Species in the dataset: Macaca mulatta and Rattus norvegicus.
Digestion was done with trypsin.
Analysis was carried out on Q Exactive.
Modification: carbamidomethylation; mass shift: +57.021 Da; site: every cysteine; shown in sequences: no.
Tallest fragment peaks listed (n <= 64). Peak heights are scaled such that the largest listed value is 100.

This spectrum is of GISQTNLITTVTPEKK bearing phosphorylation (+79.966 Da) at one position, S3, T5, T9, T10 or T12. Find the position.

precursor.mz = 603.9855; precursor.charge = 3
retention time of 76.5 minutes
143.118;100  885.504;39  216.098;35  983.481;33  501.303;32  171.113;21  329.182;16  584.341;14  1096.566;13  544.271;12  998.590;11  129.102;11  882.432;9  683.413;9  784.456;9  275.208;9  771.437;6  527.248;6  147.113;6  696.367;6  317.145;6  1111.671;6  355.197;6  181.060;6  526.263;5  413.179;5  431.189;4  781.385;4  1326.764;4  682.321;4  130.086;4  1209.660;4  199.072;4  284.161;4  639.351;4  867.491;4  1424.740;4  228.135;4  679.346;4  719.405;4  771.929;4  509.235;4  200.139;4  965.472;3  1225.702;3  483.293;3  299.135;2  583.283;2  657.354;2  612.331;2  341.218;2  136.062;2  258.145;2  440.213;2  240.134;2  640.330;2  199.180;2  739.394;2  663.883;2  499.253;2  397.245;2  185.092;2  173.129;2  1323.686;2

The signal assigned to y5 at 682.321 and y6 at 781.385 is compatible with T12 and not with T10. y5 at 682.321, y6 at 781.385 and y7 at 882.432: consistent with T12, not with T9. On the basis of y7 at 882.432, y8 at 983.481 and y9 at 1096.566, the site that fits is T12, not T5. site: T12 | peptide: GISQTNLITTVT(+79.97)PEKK.

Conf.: almost certain
What each peak is: y1-H2O = 129.102, y1-NH3 = 130.086, a2 = 143.118, y1 = 147.113, b2 = 171.113, int(NL-CO) = 200.139, int(SQ) = 216.098, int(NL) = 228.135, b3-H2O = 240.134, b3 = 258.145, y2 = 275.208, int(SQT-H2O) = 299.135, int(SQT) = 317.145, int(ISQ) = 329.182, int(NLI) = 341.218, int(PEK) = 355.197, int(SQTN) = 431.189, y4-H2O = 483.293, y4 = 501.303, b6-H2O = 583.283, y5-H3PO4 = 584.341, y12-H3PO4++ = 663.883, y5 = 682.321, y6-H3PO4 = 683.413, b7-H2O = 696.367, y14-H3PO4++ = 771.437, y6 = 781.385, y7-H3PO4 = 784.456, y7 = 882.432, y8-H3PO4 = 885.504, y8-H2O = 965.472, y8 = 983.481, y9-H3PO4 = 998.590, y9 = 1096.566, y10-H3PO4 = 1111.671, y10 = 1209.660, y11 = 1323.686, y12-H3PO4 = 1326.764, y12 = 1424.740